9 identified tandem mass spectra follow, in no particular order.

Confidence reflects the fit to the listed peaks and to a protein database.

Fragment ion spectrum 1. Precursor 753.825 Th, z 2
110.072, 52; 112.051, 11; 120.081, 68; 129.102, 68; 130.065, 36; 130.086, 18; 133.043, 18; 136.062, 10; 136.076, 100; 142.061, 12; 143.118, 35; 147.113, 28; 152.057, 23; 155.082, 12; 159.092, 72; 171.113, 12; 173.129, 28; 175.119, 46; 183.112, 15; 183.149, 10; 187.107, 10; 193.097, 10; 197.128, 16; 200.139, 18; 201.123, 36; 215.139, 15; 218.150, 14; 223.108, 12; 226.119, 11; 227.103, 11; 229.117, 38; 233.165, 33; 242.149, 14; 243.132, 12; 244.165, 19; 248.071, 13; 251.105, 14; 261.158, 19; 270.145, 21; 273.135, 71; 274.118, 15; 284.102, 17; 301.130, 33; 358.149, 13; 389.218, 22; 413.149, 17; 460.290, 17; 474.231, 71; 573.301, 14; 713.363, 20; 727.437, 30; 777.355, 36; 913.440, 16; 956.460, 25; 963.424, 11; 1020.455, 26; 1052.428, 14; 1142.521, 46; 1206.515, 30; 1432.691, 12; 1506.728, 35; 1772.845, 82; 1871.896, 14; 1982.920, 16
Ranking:
1. NWGEGWGM(+15.99)VPSDR (confidence 0.99)
Mods: oxidation on M8
Chemical formula: C65H91N19O21S
Cleavages seen: 8 of 12
Order taken from the database: N1-W2, G7-M8, P10-D12
Interpreted peaks:
110.072, 52 (none); 112.051, 11 (none); 120.081, 68 (none); 129.102, 68 (none); 130.065, 36 (none); 130.086, 18 (none); 133.043, 18 (none); 136.062, 10 (none); 136.076, 100 (none); 142.061, 12 (none); 143.118, 35 (none); 147.113, 28 (none); 152.057, 23 (none); 155.082, 12 (none); 159.092, 72 (imm W); 171.113, 12 (none); 173.129, 28 (none); 175.119, 46 (y1); 183.112, 15 (none); 183.149, 10 (none); 187.107, 10 (none); 193.097, 10 (none); 197.128, 16 (none); 200.139, 18 (none); 201.123, 36 (none); 215.139, 15 (none); 218.150, 14 (none); 223.108, 12 (none); 226.119, 11 (none); 227.103, 11 (none); 229.117, 38 (none); 233.165, 33 (none); 242.149, 14 (none); 243.132, 12 (none); 244.165, 19 (none); 248.071, 13 (none); 251.105, 14 (none); 261.158, 19 (none); 270.145, 21 (none); 273.135, 71 (a2); 274.118, 15 (none); 284.102, 17 (b2-NH3); 301.130, 33 (b2); 358.149, 13 (b3); 389.218, 22 (none); 413.149, 17 (none); 460.290, 17 (none); 474.231, 71 (y4); 573.301, 14 (y5); 713.363, 20 (none); 727.437, 30 (none); 777.355, 36 (y7); 913.440, 16 (none); 956.460, 25 (y9-CH4SO); 963.424, 11 (y8); 1020.455, 26 (y9); 1052.428, 14 (none); 1142.521, 46 (y11-CH4SO); 1206.515, 30 (y11); 1432.691, 12 (none); 1506.728, 35 (none); 1772.845, 82 (none); 1871.896, 14 (none); 1982.920, 16 (none)

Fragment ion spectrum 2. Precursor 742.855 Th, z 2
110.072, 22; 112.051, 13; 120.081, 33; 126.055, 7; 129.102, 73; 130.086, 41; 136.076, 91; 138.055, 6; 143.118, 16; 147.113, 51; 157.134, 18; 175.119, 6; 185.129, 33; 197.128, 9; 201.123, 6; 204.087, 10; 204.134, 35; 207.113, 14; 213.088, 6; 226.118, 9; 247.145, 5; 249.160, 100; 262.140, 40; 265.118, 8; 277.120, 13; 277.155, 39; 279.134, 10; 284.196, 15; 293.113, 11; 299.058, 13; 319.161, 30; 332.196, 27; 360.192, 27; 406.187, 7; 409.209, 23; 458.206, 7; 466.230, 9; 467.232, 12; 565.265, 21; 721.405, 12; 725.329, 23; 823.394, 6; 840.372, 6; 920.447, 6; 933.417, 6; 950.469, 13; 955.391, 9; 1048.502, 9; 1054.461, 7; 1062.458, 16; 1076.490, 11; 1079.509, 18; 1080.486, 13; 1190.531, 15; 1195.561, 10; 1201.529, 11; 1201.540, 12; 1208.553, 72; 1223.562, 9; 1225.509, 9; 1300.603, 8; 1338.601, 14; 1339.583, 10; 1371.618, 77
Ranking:
1. IYEENDRGVFDK (confidence 0.99)
Mods: none
Chemical formula: C65H97N17O23
Cleavages seen: 8 of 11
Species: Mus musculus
Order taken from the database: N5-D6, R7-V9
Interpreted peaks:
110.072, 22 (none); 112.051, 13 (none); 120.081, 33 (imm F); 126.055, 7 (none); 129.102, 73 (y1-H2O); 130.086, 41 (y1-NH3); 136.076, 91 (imm Y); 138.055, 6 (none); 143.118, 16 (none); 147.113, 51 (y1); 157.134, 18 (none); 175.119, 6 (none); 185.129, 33 (none); 197.128, 9 (none); 201.123, 6 (none); 204.087, 10 (none); 204.134, 35 (none); 207.113, 14 (none); 213.088, 6 (none); 226.118, 9 (none); 247.145, 5 (int(VF)); 249.160, 100 (a2); 262.140, 40 (y2); 265.118, 8 (int(YE-CO)); 277.120, 13 (none); 277.155, 39 (b2); 279.134, 10 (none); 284.196, 15 (none); 293.113, 11 (int(YE)); 299.058, 13 (none); 319.161, 30 (none); 332.196, 27 (none); 360.192, 27 (none); 406.187, 7 (none); 409.209, 23 (y3); 458.206, 7 (none); 466.230, 9 (none); 467.232, 12 (y8-NH3++); 565.265, 21 (none); 721.405, 12 (y6); 725.329, 23 (none); 823.394, 6 (none); 840.372, 6 (none); 920.447, 6 (none); 933.417, 6 (none); 950.469, 13 (y8); 955.391, 9 (none); 1048.502, 9 (a9); 1054.461, 7 (none); 1062.458, 16 (none); 1076.490, 11 (b9); 1079.509, 18 (y9); 1080.486, 13 (none); 1190.531, 15 (y10-H2O); 1195.561, 10 (none); 1201.529, 11 (none); 1201.540, 12 (none); 1208.553, 72 (y10); 1223.562, 9 (b10); 1225.509, 9 (none); 1300.603, 8 (none); 1338.601, 14 (b11); 1339.583, 10 (none); 1371.618, 77 (y11)

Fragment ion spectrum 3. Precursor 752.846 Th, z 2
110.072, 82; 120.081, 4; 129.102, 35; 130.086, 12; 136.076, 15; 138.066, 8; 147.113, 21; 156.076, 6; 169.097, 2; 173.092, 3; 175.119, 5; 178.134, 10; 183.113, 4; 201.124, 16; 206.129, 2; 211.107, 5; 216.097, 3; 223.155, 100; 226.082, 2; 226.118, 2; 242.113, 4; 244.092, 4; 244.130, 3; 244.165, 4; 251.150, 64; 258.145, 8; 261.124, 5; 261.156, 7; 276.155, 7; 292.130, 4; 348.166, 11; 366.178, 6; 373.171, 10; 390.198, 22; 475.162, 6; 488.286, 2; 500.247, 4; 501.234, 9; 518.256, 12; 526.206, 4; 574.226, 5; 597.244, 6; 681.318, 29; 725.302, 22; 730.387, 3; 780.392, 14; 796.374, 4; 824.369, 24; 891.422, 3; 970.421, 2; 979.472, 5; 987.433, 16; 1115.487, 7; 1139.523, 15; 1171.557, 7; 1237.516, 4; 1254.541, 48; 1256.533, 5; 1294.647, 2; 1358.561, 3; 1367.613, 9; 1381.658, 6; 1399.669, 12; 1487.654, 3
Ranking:
1. HIDC(+57.02)AQVYQNEK (confidence 0.99)
Mods: carbamidomethylation on C4
Chemical formula: C63H97N19O22S
Cleavages seen: 11 of 11
Species: Mus musculus
Order taken from the database: none
Interpreted peaks:
110.072, 82 (imm H); 120.081, 4 (none); 129.102, 35 (y1-H2O); 130.086, 12 (y1-NH3); 136.076, 15 (imm Y); 138.066, 8 (none); 147.113, 21 (y1); 156.076, 6 (none); 169.097, 2 (none); 173.092, 3 (none); 175.119, 5 (none); 178.134, 10 (none); 183.113, 4 (none); 201.124, 16 (none); 206.129, 2 (none); 211.107, 5 (none); 216.097, 3 (int(NE-CO)); 223.155, 100 (a2); 226.082, 2 (int(NE-H2O)); 226.118, 2 (none); 242.113, 4 (none); 244.092, 4 (int(NE)); 244.130, 3 (none); 244.165, 4 (none); 251.150, 64 (b2); 258.145, 8 (y2-H2O); 261.124, 5 (none); 261.156, 7 (none); 276.155, 7 (y2); 292.130, 4 (int(YQ)); 348.166, 11 (b3-H2O); 366.178, 6 (b3); 373.171, 10 (y3-NH3); 390.198, 22 (y3); 475.162, 6 (int(DC(+57.02)AQ)); 488.286, 2 (none); 500.247, 4 (y4-H2O); 501.234, 9 (y4-NH3); 518.256, 12 (y4); 526.206, 4 (b4); 574.226, 5 (none); 597.244, 6 (b5); 681.318, 29 (y5); 725.302, 22 (b6); 730.387, 3 (none); 780.392, 14 (y6); 796.374, 4 (a7); 824.369, 24 (b7); 891.422, 3 (y7-NH3); 970.421, 2 (none); 979.472, 5 (y8); 987.433, 16 (b8); 1115.487, 7 (b9); 1139.523, 15 (y9); 1171.557, 7 (none); 1237.516, 4 (y10-NH3); 1254.541, 48 (y10); 1256.533, 5 (none); 1294.647, 2 (none); 1358.561, 3 (none); 1367.613, 9 (y11); 1381.658, 6 (none); 1399.669, 12 (none); 1487.654, 3 (none)

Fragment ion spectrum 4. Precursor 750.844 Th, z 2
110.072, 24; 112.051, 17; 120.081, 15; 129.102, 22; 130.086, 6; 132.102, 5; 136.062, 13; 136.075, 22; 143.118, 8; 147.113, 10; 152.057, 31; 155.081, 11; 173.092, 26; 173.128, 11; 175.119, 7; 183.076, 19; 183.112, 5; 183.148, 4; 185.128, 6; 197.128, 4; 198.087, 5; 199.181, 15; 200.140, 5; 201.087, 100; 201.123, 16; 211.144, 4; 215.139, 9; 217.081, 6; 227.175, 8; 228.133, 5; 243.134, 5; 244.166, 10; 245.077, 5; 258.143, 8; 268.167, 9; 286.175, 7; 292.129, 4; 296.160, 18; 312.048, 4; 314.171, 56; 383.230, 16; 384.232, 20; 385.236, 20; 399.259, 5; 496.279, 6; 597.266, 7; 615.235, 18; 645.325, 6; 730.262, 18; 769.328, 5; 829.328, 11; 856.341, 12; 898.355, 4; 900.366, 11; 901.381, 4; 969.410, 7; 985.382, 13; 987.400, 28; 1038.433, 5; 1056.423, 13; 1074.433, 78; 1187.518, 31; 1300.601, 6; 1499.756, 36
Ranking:
1. EALATNC(+57.02)LFSSC(+57.02)K (confidence 0.90)
Mods: carbamidomethylation on C7 and carbamidomethylation on C12
Chemical formula: C62H101N17O22S2
Cleavages seen: 3 of 12
Species: Mus musculus
Order taken from the database: E1-A2, A4-C12
Interpreted peaks:
110.072, 24 (none); 112.051, 17 (none); 120.081, 15 (imm F); 129.102, 22 (y1-H2O); 130.086, 6 (y1-NH3); 132.102, 5 (none); 136.062, 13 (none); 136.075, 22 (none); 143.118, 8 (none); 147.113, 10 (y1); 152.057, 31 (none); 155.081, 11 (none); 173.092, 26 (a2); 173.128, 11 (none); 175.119, 7 (none); 183.076, 19 (b2-H2O); 183.112, 5 (none); 183.148, 4 (none); 185.128, 6 (none); 197.128, 4 (none); 198.087, 5 (none); 199.181, 15 (none); 200.140, 5 (none); 201.087, 100 (b2); 201.123, 16 (none); 211.144, 4 (none); 215.139, 9 (none); 217.081, 6 (none); 227.175, 8 (none); 228.133, 5 (none); 243.134, 5 (none); 244.166, 10 (none); 245.077, 5 (none); 258.143, 8 (none); 268.167, 9 (none); 286.175, 7 (a3); 292.129, 4 (none); 296.160, 18 (b3-H2O); 312.048, 4 (none); 314.171, 56 (b3); 383.230, 16 (none); 384.232, 20 (none); 385.236, 20 (none); 399.259, 5 (none); 496.279, 6 (none); 597.266, 7 (none); 615.235, 18 (none); 645.325, 6 (none); 730.262, 18 (none); 769.328, 5 (none); 829.328, 11 (none); 856.341, 12 (none); 898.355, 4 (none); 900.366, 11 (none); 901.381, 4 (none); 969.410, 7 (none); 985.382, 13 (none); 987.400, 28 (none); 1038.433, 5 (none); 1056.423, 13 (none); 1074.433, 78 (none); 1187.518, 31 (y10); 1300.601, 6 (y11); 1499.756, 36 (none)

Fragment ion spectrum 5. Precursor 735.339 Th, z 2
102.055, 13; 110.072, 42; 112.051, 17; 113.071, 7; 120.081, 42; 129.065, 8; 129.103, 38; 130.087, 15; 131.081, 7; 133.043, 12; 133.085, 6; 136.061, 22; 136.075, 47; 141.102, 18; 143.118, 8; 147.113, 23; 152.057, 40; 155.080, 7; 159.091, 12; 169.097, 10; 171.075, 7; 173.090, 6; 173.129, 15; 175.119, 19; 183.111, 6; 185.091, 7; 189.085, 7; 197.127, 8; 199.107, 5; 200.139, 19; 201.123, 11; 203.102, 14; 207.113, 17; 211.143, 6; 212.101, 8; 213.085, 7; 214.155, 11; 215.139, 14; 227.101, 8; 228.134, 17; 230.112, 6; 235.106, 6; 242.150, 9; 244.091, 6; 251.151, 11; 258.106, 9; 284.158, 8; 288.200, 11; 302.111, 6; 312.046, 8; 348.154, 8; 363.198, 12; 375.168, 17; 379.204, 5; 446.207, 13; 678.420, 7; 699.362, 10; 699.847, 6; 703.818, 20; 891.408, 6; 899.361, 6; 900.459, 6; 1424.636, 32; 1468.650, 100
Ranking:
1. LNETLSSFSDDNK (confidence 0.90)
Mods: none
Chemical formula: C61H96N16O26
Cleavages seen: 3 of 12
Species: Mus musculus
Order taken from the database: L1-N2, E3-L5, S6-N12
Interpreted peaks:
102.055, 13 (imm E); 110.072, 42 (none); 112.051, 17 (none); 113.071, 7 (none); 120.081, 42 (imm F); 129.065, 8 (none); 129.103, 38 (y1-H2O); 130.087, 15 (y1-NH3); 131.081, 7 (none); 133.043, 12 (none); 133.085, 6 (none); 136.061, 22 (none); 136.075, 47 (none); 141.102, 18 (none); 143.118, 8 (none); 147.113, 23 (y1); 152.057, 40 (none); 155.080, 7 (none); 159.091, 12 (none); 169.097, 10 (none); 171.075, 7 (none); 173.090, 6 (none); 173.129, 15 (none); 175.119, 19 (none); 183.111, 6 (none); 185.091, 7 (none); 189.085, 7 (none); 197.127, 8 (none); 199.107, 5 (none); 200.139, 19 (a2); 201.123, 11 (none); 203.102, 14 (none); 207.113, 17 (none); 211.143, 6 (none); 212.101, 8 (none); 213.085, 7 (none); 214.155, 11 (none); 215.139, 14 (none); 227.101, 8 (none); 228.134, 17 (b2); 230.112, 6 (none); 235.106, 6 (none); 242.150, 9 (none); 244.091, 6 (none); 251.151, 11 (none); 258.106, 9 (none); 284.158, 8 (none); 288.200, 11 (none); 302.111, 6 (none); 312.046, 8 (none); 348.154, 8 (none); 363.198, 12 (none); 375.168, 17 (none); 379.204, 5 (none); 446.207, 13 (none); 678.420, 7 (none); 699.362, 10 (none); 699.847, 6 (none); 703.818, 20 (none); 891.408, 6 (none); 899.361, 6 (y8); 900.459, 6 (none); 1424.636, 32 (none); 1468.650, 100 (none)

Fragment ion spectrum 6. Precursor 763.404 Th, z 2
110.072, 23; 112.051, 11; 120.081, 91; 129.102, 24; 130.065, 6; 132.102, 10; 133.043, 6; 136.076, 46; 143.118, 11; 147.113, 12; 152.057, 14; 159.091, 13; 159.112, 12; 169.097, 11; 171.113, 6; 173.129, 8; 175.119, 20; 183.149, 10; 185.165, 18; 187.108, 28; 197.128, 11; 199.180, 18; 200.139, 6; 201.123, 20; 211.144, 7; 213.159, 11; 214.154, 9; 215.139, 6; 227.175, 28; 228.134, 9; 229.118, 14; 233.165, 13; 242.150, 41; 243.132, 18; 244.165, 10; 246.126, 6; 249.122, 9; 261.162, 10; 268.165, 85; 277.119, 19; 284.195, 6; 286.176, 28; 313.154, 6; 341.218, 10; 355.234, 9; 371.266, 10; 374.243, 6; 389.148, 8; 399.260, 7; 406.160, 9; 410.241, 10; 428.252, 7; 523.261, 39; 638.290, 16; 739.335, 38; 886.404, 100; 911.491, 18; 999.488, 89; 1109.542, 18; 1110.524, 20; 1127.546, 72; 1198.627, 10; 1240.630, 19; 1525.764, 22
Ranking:
1. VSVIQLFTDANYR (confidence 0.99)
Mods: none
Chemical formula: C69H108N18O21
Cleavages seen: 9 of 12
Species: Mus musculus
Order taken from the database: V1-S2, A10-Y12
Interpreted peaks:
110.072, 23 (none); 112.051, 11 (none); 120.081, 91 (imm F); 129.102, 24 (none); 130.065, 6 (none); 132.102, 10 (none); 133.043, 6 (none); 136.076, 46 (imm Y); 143.118, 11 (none); 147.113, 12 (none); 152.057, 14 (none); 159.091, 13 (none); 159.112, 12 (a2); 169.097, 11 (b2-H2O); 171.113, 6 (none); 173.129, 8 (none); 175.119, 20 (y1); 183.149, 10 (none); 185.165, 18 (int(VI-CO)); 187.108, 28 (b2); 197.128, 11 (none); 199.180, 18 (none); 200.139, 6 (none); 201.123, 20 (none); 211.144, 7 (none); 213.159, 11 (int(VI)); 214.154, 9 (int(IQ-CO)); 215.139, 6 (none); 227.175, 28 (none); 228.134, 9 (none); 229.118, 14 (none); 233.165, 13 (none); 242.150, 41 (int(IQ)); 243.132, 18 (none); 244.165, 10 (none); 246.126, 6 (none); 249.122, 9 (int(FT)); 261.162, 10 (none); 268.165, 85 (b3-H2O); 277.119, 19 (none); 284.195, 6 (none); 286.176, 28 (b3); 313.154, 6 (none); 341.218, 10 (int(VIQ)); 355.234, 9 (int(IQL)); 371.266, 10 (a4); 374.243, 6 (none); 389.148, 8 (none); 399.260, 7 (b4); 406.160, 9 (none); 410.241, 10 (none); 428.252, 7 (int(SVIQ)); 523.261, 39 (y4); 638.290, 16 (y5); 739.335, 38 (y6); 886.404, 100 (y7); 911.491, 18 (none); 999.488, 89 (y8); 1109.542, 18 (y9-H2O); 1110.524, 20 (y9-NH3); 1127.546, 72 (y9); 1198.627, 10 (none); 1240.630, 19 (y10); 1525.764, 22 (none)

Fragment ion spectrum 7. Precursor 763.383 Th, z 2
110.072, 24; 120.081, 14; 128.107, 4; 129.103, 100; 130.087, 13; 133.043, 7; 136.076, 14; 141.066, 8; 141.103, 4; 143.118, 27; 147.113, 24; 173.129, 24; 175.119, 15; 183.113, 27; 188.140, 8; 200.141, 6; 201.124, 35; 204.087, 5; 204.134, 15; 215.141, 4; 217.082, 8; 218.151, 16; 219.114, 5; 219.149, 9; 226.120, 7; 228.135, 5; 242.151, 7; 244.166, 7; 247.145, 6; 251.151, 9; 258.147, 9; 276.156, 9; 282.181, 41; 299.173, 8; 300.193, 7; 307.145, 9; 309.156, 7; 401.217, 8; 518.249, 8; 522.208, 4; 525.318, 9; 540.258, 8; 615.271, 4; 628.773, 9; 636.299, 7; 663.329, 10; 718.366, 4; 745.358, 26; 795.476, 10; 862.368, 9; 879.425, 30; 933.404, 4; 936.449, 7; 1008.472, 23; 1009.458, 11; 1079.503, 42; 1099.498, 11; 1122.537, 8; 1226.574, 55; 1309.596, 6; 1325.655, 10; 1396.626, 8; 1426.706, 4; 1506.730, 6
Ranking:
1. VTVFAEGC(+57.02)HGHLAK (confidence 0.99)
Mods: carbamidomethylation on C8
Chemical formula: C67H104N20O19S
Cleavages seen: 9 of 13
Species: Mus musculus
Order taken from the database: G7-H9, G10-L12
Interpreted peaks:
110.072, 24 (imm H); 120.081, 14 (imm F); 128.107, 4 (none); 129.103, 100 (y1-H2O); 130.087, 13 (y1-NH3); 133.043, 7 (imm C(cam)); 136.076, 14 (none); 141.066, 8 (none); 141.103, 4 (none); 143.118, 27 (none); 147.113, 24 (y1); 173.129, 24 (a2); 175.119, 15 (none); 183.113, 27 (b2-H2O); 188.140, 8 (none); 200.141, 6 (y2-H2O); 201.124, 35 (b2); 204.087, 5 (none); 204.134, 15 (none); 215.141, 4 (none); 217.082, 8 (none); 218.151, 16 (y2); 219.114, 5 (int(FA)); 219.149, 9 (int(VF-CO)); 226.120, 7 (none); 228.135, 5 (none); 242.151, 7 (none); 244.166, 7 (none); 247.145, 6 (int(VF)); 251.151, 9 (int(HL)); 258.147, 9 (none); 276.156, 9 (none); 282.181, 41 (b3-H2O); 299.173, 8 (none); 300.193, 7 (b3); 307.145, 9 (none); 309.156, 7 (none); 401.217, 8 (none); 518.249, 8 (none); 522.208, 4 (none); 525.318, 9 (y5); 540.258, 8 (y10++); 615.271, 4 (none); 628.773, 9 (none); 636.299, 7 (none); 663.329, 10 (y12++); 718.366, 4 (none); 745.358, 26 (none); 795.476, 10 (none); 862.368, 9 (none); 879.425, 30 (y8); 933.404, 4 (none); 936.449, 7 (none); 1008.472, 23 (y9); 1009.458, 11 (none); 1079.503, 42 (y10); 1099.498, 11 (none); 1122.537, 8 (none); 1226.574, 55 (y11); 1309.596, 6 (none); 1325.655, 10 (y12); 1396.626, 8 (none); 1426.706, 4 (y13); 1506.730, 6 (none)

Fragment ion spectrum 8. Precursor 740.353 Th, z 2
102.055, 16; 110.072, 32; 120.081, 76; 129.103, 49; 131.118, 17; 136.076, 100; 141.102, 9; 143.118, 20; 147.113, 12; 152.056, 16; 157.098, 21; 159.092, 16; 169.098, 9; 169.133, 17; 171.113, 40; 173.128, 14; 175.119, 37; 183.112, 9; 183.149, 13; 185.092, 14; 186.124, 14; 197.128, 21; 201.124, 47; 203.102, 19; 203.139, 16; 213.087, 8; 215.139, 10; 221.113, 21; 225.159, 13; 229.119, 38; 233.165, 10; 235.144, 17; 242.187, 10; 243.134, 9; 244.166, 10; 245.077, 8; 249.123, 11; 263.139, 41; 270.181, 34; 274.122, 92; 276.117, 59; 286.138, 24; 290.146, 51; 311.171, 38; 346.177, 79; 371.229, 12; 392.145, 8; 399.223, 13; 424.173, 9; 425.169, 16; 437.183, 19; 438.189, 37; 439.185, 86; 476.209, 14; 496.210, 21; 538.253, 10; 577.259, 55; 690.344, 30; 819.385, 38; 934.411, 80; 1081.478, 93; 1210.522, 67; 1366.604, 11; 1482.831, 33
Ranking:
1. LGVEFDEITADDR (confidence 0.99)
Mods: none
Chemical formula: C63H98N16O25
Cleavages seen: 11 of 12
Species: Mus musculus
Order taken from the database: A10-D11
Interpreted peaks:
102.055, 16 (imm E); 110.072, 32 (none); 120.081, 76 (imm F); 129.103, 49 (none); 131.118, 17 (none); 136.076, 100 (none); 141.102, 9 (none); 143.118, 20 (a2); 147.113, 12 (none); 152.056, 16 (none); 157.098, 21 (none); 159.092, 16 (none); 169.098, 9 (none); 169.133, 17 (none); 171.113, 40 (b2); 173.128, 14 (none); 175.119, 37 (y1); 183.112, 9 (none); 183.149, 13 (none); 185.092, 14 (none); 186.124, 14 (none); 197.128, 21 (none); 201.124, 47 (none); 203.102, 19 (none); 203.139, 16 (none); 213.087, 8 (none); 215.139, 10 (none); 221.113, 21 (none); 225.159, 13 (none); 229.119, 38 (none); 233.165, 10 (none); 235.144, 17 (none); 242.187, 10 (a3); 243.134, 9 (none); 244.166, 10 (none); 245.077, 8 (none); 249.123, 11 (none); 263.139, 41 (none); 270.181, 34 (b3); 274.122, 92 (none); 276.117, 59 (none); 286.138, 24 (int(GVE)); 290.146, 51 (y2); 311.171, 38 (none); 346.177, 79 (none); 371.229, 12 (a4); 392.145, 8 (int(EFD)); 399.223, 13 (b4); 424.173, 9 (none); 425.169, 16 (none); 437.183, 19 (none); 438.189, 37 (none); 439.185, 86 (none); 476.209, 14 (y4); 496.210, 21 (none); 538.253, 10 (none); 577.259, 55 (y5); 690.344, 30 (y6); 819.385, 38 (y7); 934.411, 80 (y8); 1081.478, 93 (y9); 1210.522, 67 (y10); 1366.604, 11 (y12); 1482.831, 33 (none)

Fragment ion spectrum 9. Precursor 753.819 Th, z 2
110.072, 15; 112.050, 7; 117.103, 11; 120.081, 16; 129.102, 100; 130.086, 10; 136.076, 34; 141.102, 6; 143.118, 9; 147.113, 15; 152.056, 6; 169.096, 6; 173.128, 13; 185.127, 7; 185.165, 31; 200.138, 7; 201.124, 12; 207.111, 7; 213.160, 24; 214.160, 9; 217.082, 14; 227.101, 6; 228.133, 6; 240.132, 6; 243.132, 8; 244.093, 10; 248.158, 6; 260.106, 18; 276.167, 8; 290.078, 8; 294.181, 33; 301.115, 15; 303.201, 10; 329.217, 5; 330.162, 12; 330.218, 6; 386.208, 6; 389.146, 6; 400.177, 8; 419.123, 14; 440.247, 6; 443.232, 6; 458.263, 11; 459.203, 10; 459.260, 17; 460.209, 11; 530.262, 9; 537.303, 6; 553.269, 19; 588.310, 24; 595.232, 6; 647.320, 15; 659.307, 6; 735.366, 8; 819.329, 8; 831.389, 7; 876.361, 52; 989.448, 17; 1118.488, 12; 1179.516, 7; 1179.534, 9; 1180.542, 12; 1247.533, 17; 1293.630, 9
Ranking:
1. VC(+57.02)EELGC(+57.02)ESGPGGR (confidence 0.99)
Mods: carbamidomethylation on C2 and carbamidomethylation on C7
Chemical formula: C58H95N19O24S2
Cleavages seen: 9 of 13
Species: Mus musculus
Order taken from the database: V1-C2, P11-R14
Interpreted peaks:
110.072, 15 (none); 112.050, 7 (none); 117.103, 11 (none); 120.081, 16 (none); 129.102, 100 (none); 130.086, 10 (none); 136.076, 34 (none); 141.102, 6 (none); 143.118, 9 (none); 147.113, 15 (none); 152.056, 6 (none); 169.096, 6 (none); 173.128, 13 (none); 185.127, 7 (none); 185.165, 31 (none); 200.138, 7 (none); 201.124, 12 (none); 207.111, 7 (none); 213.160, 24 (none); 214.160, 9 (none); 217.082, 14 (none); 227.101, 6 (none); 228.133, 6 (none); 240.132, 6 (none); 243.132, 8 (none); 244.093, 10 (none); 248.158, 6 (none); 260.106, 18 (b2); 276.167, 8 (none); 290.078, 8 (none); 294.181, 33 (none); 301.115, 15 (none); 303.201, 10 (none); 329.217, 5 (none); 330.162, 12 (y7++); 330.218, 6 (none); 386.208, 6 (y4); 389.146, 6 (b3); 400.177, 8 (none); 419.123, 14 (none); 440.247, 6 (none); 443.232, 6 (y5); 458.263, 11 (none); 459.203, 10 (none); 459.260, 17 (none); 460.209, 11 (none); 530.262, 9 (y6); 537.303, 6 (none); 553.269, 19 (none); 588.310, 24 (none); 595.232, 6 (none); 647.320, 15 (none); 659.307, 6 (y7); 735.366, 8 (none); 819.329, 8 (y8); 831.389, 7 (none); 876.361, 52 (y9); 989.448, 17 (y10); 1118.488, 12 (y11); 1179.516, 7 (none); 1179.534, 9 (none); 1180.542, 12 (none); 1247.533, 17 (y12); 1293.630, 9 (none)

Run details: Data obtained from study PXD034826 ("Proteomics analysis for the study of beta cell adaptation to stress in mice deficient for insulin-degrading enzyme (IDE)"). Sample: Mus musculus. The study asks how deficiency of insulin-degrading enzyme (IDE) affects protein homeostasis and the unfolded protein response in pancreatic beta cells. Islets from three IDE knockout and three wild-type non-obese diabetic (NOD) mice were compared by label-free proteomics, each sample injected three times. The peptides result from digestion with trypsin. The mass spectrometer was timsTOF. Note that fragments of known charge are reported as if singly charged.